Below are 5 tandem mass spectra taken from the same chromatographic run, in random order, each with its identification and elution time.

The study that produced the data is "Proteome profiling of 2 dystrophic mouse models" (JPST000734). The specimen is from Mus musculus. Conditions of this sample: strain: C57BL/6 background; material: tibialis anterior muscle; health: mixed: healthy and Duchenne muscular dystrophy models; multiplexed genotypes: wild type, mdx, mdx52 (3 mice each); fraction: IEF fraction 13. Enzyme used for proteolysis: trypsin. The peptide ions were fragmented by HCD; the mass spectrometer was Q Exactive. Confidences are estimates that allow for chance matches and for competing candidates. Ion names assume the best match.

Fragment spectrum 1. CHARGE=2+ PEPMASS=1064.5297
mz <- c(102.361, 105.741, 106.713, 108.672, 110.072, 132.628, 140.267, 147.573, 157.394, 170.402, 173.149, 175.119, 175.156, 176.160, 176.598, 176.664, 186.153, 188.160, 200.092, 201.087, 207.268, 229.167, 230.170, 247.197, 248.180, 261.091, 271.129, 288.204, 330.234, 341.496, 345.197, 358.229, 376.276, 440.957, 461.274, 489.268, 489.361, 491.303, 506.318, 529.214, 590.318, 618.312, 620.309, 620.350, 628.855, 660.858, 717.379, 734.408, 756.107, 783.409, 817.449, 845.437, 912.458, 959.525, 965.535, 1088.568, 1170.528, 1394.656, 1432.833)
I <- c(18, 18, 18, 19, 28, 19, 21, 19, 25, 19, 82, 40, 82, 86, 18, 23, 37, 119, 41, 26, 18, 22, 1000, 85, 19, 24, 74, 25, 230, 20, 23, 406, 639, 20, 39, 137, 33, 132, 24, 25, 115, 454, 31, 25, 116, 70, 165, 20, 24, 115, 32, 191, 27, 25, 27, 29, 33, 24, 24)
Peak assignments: 230.170 is intact tag | 261.091 is internal ME | 330.234 is a1+ | 358.229 is b1+ | 376.276 is y1+ | 461.274 is a2+ | 489.268 is b2+ | 491.303 is y2+ | 590.318 is a3+ | 618.312 is b3+ | 620.350 is y3+ | 717.379 is b4+ | 783.409 is y4+ | 817.449 is a5+ | 845.437 is b5+ | 912.458 is y5+ | 1170.528 is y7+ | 1394.656 is y9-NH3+
Proposed peptides:
- [+229.1629]-QMEVQLEEEYEDK[+229.1629] (almost certain)
Eluted at 47.8 min

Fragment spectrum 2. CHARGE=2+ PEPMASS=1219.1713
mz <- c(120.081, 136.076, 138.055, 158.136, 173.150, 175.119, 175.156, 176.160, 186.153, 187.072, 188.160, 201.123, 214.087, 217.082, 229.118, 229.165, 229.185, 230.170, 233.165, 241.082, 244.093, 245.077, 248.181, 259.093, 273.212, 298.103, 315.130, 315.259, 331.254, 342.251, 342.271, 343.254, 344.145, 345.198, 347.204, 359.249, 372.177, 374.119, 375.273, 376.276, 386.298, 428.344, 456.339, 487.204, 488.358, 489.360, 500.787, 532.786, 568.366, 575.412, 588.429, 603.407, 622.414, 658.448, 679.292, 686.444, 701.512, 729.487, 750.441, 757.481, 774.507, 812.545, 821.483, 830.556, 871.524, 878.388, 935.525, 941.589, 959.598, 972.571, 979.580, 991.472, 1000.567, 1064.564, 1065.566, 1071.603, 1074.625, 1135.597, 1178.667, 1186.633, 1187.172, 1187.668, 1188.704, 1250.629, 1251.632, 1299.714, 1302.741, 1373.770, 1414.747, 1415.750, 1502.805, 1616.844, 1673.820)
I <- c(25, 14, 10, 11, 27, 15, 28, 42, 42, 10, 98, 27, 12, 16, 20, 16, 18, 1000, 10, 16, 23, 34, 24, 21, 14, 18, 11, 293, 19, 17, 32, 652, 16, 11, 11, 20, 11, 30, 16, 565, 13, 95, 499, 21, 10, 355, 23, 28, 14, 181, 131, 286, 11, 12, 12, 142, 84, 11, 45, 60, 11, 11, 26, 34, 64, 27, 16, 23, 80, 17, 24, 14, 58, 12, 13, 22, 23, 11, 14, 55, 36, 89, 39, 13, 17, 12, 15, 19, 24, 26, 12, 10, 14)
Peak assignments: 120.081 is F immonium | 187.072 is internal AD | 201.123 is internal DL-CO | 217.082 is internal DE-CO | 229.118 is internal DL | 230.170 is intact tag | 241.082 is internal EE-H2O | 244.093 is internal NE | 245.077 is internal DE | 259.093 is internal EE | 315.130 is internal ANE | 315.259 is a1+ | 343.254 is b1+ | 344.145 is internal DLD | 359.249 is y1-NH3+ | 372.177 is internal EEL | 374.119 is internal DEE | 376.276 is y1+ | 428.344 is a2+ | 456.339 is b2+ | 487.204 is internal LDEE | 489.360 is y2+ | 575.412 is a3+ | 588.429 is y3+ | 603.407 is b3+ | 686.444 is b4-CH4SO+ | 701.512 is y4+ | 750.441 is b4+ | 757.481 is b5-CH4SO+ | 812.545 is y5-H2O+ | 821.483 is b5+ | 830.556 is y5+ | 871.524 is b6-CH4SO+ | 935.525 is b6+ | 941.589 is y6-H2O+ | 959.598 is y6+ | 1000.567 is b7-CH4SO+ | 1064.564 is b7+ | 1065.566 is b7+ iso1 | 1071.603 is b8-CH4SO+ | 1074.625 is y7+ | 1135.597 is b8+ | 1186.633 is b9-CH4SO+ | 1187.172 is p-CH4SO++ | 1187.668 is p-CH4SO++ iso1 | 1250.629 is b9+ | 1251.632 is b9+ iso1 | 1299.714 is b10-CH4SO+ | 1302.741 is y9+ | 1373.770 is y10+ | 1414.747 is b11-CH4SO+ | 1415.750 is b11-CH4SO+ iso1 | 1502.805 is y11+
Proposed peptides:
- [+229.1629]-LLFM[+15.9949]ANEADLDEELVIK[+229.1629] (almost certain)
Eluted at 59.2 min

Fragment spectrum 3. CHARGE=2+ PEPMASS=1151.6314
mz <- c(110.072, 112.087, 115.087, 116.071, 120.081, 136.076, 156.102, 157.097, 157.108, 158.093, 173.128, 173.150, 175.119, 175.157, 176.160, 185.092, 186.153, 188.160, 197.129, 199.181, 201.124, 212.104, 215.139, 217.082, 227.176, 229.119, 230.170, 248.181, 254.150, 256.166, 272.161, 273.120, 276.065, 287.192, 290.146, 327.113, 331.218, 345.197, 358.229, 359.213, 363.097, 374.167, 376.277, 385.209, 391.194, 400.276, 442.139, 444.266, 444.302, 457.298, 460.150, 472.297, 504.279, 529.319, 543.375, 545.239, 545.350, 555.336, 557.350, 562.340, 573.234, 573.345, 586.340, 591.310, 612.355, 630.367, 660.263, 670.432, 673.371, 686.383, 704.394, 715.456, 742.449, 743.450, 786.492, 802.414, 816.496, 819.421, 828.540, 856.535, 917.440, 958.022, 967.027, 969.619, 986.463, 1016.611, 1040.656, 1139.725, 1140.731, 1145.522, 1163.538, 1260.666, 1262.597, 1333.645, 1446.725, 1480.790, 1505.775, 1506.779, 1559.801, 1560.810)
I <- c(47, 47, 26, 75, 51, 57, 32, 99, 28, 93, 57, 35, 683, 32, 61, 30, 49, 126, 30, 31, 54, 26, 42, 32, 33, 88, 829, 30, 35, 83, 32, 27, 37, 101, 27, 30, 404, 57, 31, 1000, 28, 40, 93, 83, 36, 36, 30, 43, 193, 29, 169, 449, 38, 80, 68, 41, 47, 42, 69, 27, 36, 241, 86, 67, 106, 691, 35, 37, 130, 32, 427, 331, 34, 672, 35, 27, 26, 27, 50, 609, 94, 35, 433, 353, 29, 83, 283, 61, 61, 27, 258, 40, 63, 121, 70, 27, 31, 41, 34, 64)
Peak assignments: 112.087 is R-NH3 immonium | 157.097 is internal PS-CO | 157.108 is y1-H2O+ | 158.093 is y1-NH3+ | 173.128 is internal IS-CO | 175.119 is y1+ | 185.092 is internal PS | 197.129 is internal VP | 199.181 is internal LL-CO | 201.124 is internal IS | 215.139 is internal IT | 217.082 is internal TD | 227.176 is internal LL | 229.119 is internal DI | 230.170 is intact tag | 254.150 is internal ITG-H2O | 272.161 is internal ITG | 273.120 is y2-NH3+ | 276.065 is internal C[+57.0215]D | 290.146 is y2+ | 331.218 is a1+ | 359.213 is b1+ | 363.097 is internal SC[+57.0215]D | 374.167 is y3-NH3+ | 391.194 is y3+ | 444.302 is a2+ | 460.150 is internal PSC[+57.0215]D | 472.297 is b2+ | 504.279 is y4+ | 545.350 is a3+ | 555.336 is b3-H2O+ | 573.234 is internal PSC[+57.0215]DI | 573.345 is b3+ | 591.310 is y5+ | 612.355 is b4-H2O+ | 630.367 is b4+ | 660.263 is internal PSC[+57.0215]DIS | 686.383 is y6-H2O+ | 704.394 is y6+ | 715.456 is a5+ | 743.450 is b5+ | 819.421 is y7+ | 828.540 is a6+ | 856.535 is b6+ | 969.619 is b7+ | 1040.656 is b8+ | 1139.725 is b9+ | 1140.731 is b9+ iso1 | 1145.522 is y10-H2O+ | 1163.538 is y10+ | 1262.597 is y11+ | 1333.645 is y12+ | 1446.725 is y13+ | 1559.801 is y14+
Proposed peptides:
- [+229.1629]-EITGLLLAVPSC[+57.0215]DISLTDR (almost certain)
Eluted at 59.8 min

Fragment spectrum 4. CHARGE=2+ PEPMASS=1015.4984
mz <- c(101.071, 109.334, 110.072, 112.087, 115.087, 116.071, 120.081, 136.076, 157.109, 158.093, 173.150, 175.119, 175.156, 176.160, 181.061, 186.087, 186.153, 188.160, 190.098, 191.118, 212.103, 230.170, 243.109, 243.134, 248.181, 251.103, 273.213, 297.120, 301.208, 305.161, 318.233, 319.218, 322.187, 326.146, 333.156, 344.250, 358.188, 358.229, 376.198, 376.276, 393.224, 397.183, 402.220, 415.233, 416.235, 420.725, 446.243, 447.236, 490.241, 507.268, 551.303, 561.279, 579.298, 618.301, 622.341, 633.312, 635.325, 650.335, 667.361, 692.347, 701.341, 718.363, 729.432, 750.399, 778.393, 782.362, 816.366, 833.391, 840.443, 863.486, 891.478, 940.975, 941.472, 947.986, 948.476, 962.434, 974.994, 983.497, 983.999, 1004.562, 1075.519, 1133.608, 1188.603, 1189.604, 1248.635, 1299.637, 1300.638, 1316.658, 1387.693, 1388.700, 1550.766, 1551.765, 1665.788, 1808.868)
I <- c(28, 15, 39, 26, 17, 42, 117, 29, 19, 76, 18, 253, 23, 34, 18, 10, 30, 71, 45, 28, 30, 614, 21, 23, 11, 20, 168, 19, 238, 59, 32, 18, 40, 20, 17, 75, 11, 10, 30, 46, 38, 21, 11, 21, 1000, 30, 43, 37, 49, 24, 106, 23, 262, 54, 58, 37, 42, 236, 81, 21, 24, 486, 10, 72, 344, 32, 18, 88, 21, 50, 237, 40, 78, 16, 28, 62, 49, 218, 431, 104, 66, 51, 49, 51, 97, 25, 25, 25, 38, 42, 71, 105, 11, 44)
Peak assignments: 101.071 is Q immonium | 112.087 is R-NH3 immonium | 120.081 is F immonium | 136.076 is Y immonium | 157.109 is y1-H2O+ | 158.093 is y1-NH3+ | 175.119 is y1+ | 186.087 is internal NA | 230.170 is intact tag | 243.109 is internal QN | 243.134 is internal LE | 273.213 is a1+ | 301.208 is b1+ | 305.161 is y2-NH3+ | 322.187 is y2+ | 333.156 is internal NAF | 376.198 is y3-NH3+ | 393.224 is y3+ | 416.235 is b2+ | 490.241 is y4-NH3+ | 507.268 is y4+ | 551.303 is a3+ | 579.298 is b3+ | 618.301 is y5-NH3+ | 622.341 is a4+ | 635.325 is y5+ | 650.335 is b4+ | 718.363 is y6-CH4SO+ | 750.399 is a5+ | 778.393 is b5+ | 782.362 is y6+ | 833.391 is y7-CH4SO+ | 863.486 is a6+ | 891.478 is b6+ | 962.434 is y8-CH4SO+ | 983.497 is p-CH4SO++ | 983.999 is p-CH4SO++ iso1 | 1004.562 is b7+ | 1075.519 is y9-CH4SO+ | 1133.608 is b8+ | 1188.603 is y10-CH4SO+ | 1189.604 is y10-CH4SO+ iso1 | 1248.635 is b9+ | 1316.658 is y11-CH4SO+ | 1387.693 is y12-CH4SO+ | 1388.700 is y12-CH4SO+ iso1 | 1550.766 is y13-CH4SO+ | 1551.765 is y13-CH4SO+ iso1 | 1665.788 is y14-CH4SO+
Proposed peptides:
- [+229.1629]-ADYAQLLEDM[+15.9949]QNAFR (almost certain)
Eluted at 53.6 min

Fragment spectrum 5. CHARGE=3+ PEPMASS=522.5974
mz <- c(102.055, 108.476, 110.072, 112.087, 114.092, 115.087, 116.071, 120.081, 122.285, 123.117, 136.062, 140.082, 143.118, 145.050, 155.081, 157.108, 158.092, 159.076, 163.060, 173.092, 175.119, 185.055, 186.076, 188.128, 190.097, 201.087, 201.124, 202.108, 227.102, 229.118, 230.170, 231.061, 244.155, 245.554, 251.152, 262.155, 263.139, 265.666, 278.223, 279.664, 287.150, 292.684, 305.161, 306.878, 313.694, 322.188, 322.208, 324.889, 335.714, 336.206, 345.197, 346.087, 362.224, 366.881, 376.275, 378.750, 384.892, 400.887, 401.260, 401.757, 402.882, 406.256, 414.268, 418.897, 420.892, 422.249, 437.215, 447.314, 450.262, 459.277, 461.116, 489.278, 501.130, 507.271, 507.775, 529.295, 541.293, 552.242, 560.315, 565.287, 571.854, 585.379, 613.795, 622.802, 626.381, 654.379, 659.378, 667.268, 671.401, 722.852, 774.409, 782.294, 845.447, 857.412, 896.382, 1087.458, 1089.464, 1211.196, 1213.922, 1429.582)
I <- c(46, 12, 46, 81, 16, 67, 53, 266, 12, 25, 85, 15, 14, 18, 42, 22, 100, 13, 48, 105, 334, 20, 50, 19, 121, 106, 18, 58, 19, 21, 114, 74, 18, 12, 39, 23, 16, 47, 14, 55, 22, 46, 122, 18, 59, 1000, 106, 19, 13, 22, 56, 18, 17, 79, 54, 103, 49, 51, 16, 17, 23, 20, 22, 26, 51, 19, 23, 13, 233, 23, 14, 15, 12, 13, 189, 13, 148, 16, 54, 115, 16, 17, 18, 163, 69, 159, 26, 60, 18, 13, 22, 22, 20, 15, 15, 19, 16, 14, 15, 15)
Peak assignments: 112.087 is R-NH3 immonium | 120.081 is F immonium | 157.108 is y1-H2O+ | 158.092 is y1-NH3+ | 175.119 is y1+ | 201.124 is internal ID-CO | 229.118 is internal ID | 230.170 is intact tag | 231.061 is internal DD | 251.152 is b2++ | 279.664 is b3++ | 305.161 is y2-NH3+ | 322.188 is y2+ | 336.206 is b4++ | 345.197 is b1+ | 346.087 is internal DDD | 437.215 is y3+ | 450.262 is b6++ | 461.116 is internal DDDD | 507.775 is b7++ | 541.293 is b3-NH3+ | 552.242 is y4+ | 565.287 is b8++ | 613.795 is b9-H2O++ | 622.802 is b9++ | 654.379 is b4-NH3+ | 667.268 is y5+ | 671.401 is b4+ | 782.294 is y6+
Proposed peptides:
- [+229.1629]-DRGIIDDDDFR (almost certain)
Eluted at 34.9 min